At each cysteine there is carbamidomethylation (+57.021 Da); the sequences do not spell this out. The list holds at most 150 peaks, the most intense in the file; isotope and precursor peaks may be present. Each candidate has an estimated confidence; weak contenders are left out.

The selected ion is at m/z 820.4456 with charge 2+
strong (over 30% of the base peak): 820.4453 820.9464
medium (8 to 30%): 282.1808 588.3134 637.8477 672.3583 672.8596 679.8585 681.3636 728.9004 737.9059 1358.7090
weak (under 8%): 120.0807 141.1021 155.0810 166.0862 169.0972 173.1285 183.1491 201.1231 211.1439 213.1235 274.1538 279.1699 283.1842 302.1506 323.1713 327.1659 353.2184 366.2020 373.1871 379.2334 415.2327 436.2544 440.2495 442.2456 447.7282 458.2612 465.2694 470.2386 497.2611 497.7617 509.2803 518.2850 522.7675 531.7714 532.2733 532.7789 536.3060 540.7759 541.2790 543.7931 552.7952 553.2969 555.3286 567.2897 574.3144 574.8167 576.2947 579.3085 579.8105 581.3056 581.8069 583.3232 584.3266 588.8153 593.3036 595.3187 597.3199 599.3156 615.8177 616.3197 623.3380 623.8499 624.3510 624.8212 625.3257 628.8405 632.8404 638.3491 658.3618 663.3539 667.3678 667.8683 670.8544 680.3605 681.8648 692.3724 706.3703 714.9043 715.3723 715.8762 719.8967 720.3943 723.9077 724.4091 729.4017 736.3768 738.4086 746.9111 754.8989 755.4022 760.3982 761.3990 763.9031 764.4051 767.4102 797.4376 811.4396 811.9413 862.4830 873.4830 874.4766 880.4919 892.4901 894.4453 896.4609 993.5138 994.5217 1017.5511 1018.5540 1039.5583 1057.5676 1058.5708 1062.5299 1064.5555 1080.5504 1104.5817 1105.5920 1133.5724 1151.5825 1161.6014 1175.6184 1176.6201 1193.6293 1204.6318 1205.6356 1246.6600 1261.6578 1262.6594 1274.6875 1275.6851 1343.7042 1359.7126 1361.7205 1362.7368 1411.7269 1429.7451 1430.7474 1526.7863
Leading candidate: LPAPGFPSLHSAVSLF, probability 0.99
Modifications: none
Calculated mass: 1638.8770 Da
Backbone bonds with an ion: 14 of 15
Residues the ladder does not order: P7-S8
Identified fragments:
166.09  y1
279.17  y2
366.20  y3
465.27  y4
536.31  y5
623.34  y6
760.40  y7
873.48  y8
1057.57  y10
1204.63  y11
1261.66  y12
1358.71  y13
679.86  y13++
1429.75  y14
715.37  y14++
1526.79  y15
763.90  y15++
211.14  b2
282.18  b3
379.23  b4
436.25  b5
583.32  b6
767.41  b8
880.49  b9
1017.55  b10
509.28  b10++
1104.58  b11
552.80  b11++
1175.62  b12
588.31  b12++
1274.69  b13
637.85  b13++
1361.72  b14
681.36  b14++
737.91  b15++
1039.56  y10-H2O
670.85  y13-H2O++
1411.73  y14-H2O
706.37  y14-H2O++
754.90  y15-H2O++
862.48  b9-H2O
543.79  b11-H2O++
579.31  b12-H2O++
628.84  b13-H2O++
1343.70  b14-H2O
672.36  b14-H2O++
728.90  b15-H2O++
183.15  a2
555.33  a6
811.44  p-H2O++
820.45  p++
141.10  int(PA-CO)
155.08  int(PG)
169.10  int(PA)
173.13  int(SL-CO)
201.12  int(SL)
302.15  int(PGF)
323.17  int(PAPG)
373.19  int(APGF)
470.24  int(PAPGF)
567.29  int(PAPGFP)
593.30  int(PSLHSA)
599.32  int(PGFPSL)
120.08  Imm-F
283.18  b3 isotope
553.30  b11++ isotope
579.81  b12-H2O++ isotope
584.33  b6 isotope
588.82  b12++ isotope
638.35  b13++ isotope
672.86  b14-H2O++ isotope
680.36  y13++ isotope
681.86  b14++ isotope
715.88  y14++ isotope
729.40  b15-H2O++ isotope
738.41  b15++ isotope
755.40  y15-H2O++ isotope
761.40  y7 isotope
764.41  y15++ isotope
811.94  p-H2O++ isotope
820.95  p++ isotope
1018.55  b10 isotope
1058.57  y10 isotope
1105.59  b11 isotope
1176.62  b12 isotope
1205.64  y11 isotope
1262.66  y12 isotope
1275.69  b13 isotope
1359.71  y13 isotope
1430.75  y14 isotope

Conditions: Sample details: run type: standard. Fragmented using HCD. Origin: chemical peptide synthesis.